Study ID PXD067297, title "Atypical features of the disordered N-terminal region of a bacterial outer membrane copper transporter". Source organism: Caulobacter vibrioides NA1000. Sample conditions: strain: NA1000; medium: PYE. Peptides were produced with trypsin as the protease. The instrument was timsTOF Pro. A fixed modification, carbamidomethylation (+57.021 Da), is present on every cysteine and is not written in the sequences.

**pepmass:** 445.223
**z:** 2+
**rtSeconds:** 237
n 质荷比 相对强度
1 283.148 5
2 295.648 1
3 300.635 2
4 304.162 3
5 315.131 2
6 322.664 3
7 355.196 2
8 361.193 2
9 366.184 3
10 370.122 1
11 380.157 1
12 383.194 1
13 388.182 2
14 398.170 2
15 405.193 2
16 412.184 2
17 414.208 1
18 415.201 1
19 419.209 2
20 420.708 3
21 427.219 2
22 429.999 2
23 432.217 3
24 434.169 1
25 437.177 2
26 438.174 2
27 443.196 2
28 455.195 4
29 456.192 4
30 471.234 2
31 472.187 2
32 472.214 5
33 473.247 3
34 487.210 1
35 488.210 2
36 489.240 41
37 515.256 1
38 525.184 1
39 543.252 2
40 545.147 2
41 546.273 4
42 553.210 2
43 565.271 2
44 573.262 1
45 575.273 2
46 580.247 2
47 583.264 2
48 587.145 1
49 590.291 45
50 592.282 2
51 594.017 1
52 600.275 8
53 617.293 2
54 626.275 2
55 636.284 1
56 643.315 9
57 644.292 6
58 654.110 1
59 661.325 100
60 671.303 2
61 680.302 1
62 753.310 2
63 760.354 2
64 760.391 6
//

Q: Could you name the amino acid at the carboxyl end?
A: R (arginine).

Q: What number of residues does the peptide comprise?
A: The peptide is 8 residues long.

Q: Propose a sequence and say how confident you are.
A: EVATGQER
Conf.: 99%

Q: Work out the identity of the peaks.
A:
y2: 304.162
y3: 432.217
y4: 489.240
y5: 590.291
y5(2+): 295.648
y6: 661.325
y7: 760.391
y3-H2O: 414.208
y4-H2O: 471.234
y4-NH3: 472.214
y5-NH3: 573.262
y6-H2O: 643.315
y6-NH3: 644.292
b4-H2O: 383.194
internal GQE: 315.131

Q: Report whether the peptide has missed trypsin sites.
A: None.